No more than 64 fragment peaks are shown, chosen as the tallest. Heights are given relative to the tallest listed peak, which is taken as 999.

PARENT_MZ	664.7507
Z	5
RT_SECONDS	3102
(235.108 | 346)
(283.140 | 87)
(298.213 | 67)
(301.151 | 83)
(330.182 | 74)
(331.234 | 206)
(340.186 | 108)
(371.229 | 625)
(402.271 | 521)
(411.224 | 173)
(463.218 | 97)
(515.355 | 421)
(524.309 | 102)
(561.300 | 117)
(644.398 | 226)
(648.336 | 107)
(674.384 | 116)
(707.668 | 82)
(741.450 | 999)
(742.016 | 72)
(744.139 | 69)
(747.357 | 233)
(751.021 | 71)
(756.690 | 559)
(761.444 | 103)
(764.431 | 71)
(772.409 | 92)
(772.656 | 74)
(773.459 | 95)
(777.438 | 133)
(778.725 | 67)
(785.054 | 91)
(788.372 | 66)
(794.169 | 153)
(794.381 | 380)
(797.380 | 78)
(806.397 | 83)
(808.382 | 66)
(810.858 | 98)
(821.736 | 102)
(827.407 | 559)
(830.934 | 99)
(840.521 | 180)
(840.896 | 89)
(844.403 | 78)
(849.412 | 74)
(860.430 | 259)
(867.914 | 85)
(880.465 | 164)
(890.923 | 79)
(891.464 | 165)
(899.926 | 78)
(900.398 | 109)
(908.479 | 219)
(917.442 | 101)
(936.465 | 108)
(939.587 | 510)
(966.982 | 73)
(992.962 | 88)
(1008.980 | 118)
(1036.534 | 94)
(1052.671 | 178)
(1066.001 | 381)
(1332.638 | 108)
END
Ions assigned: y3 (331.234), y4 (402.271), y5 (515.355), y6 (644.398), y7 (741.450), y7++ (371.229), y8 (840.521), y9 (939.587), y10 (1052.671), y14++ (761.444), y24+++ (891.464), b2 (235.108), b4 (463.218), b6 (648.336), b16++ (899.926), b18++ (1008.980), b19++ (1066.001), b20+++ (756.690), b21+++ (794.381), b22+++ (827.407), b23+++ (860.430), b3-H2O (330.182), b14-NH3++ (797.380), b15-NH3++ (840.896), b16-H2O++ (890.923), int(IAL) (298.213), int(DGK) (301.151), int(PEI) (340.186), int(PEIA) (411.224), int(PEIAL) (524.309)
Call: FSIDGKPIFHYM(ox)GTSTFANHIVVPEIALAK
ID confidence: 99%
Intensity explained: 70%
Probable second peptide in the scan: TLSEEGINIQMISTSEIK, charge 3, m/z 665.01; its peaks: y7 (777.438), b8 (844.403), y8 (908.479), y9 (1036.534)

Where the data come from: Biological source: Cupriavidus necator H16. Experimental condition: strain: H16 (DSM 428); genome: GCA_000009285.2; material: whole cells; setting: chemostat steady state; medium: minimal medium, ammonium limitation (fructose carbon source); dilution rate: 0.20 per hour. Cleavage enzyme: trypsin. The peptide ions were fragmented by HCD; the mass spectrometer was Q Exactive HF.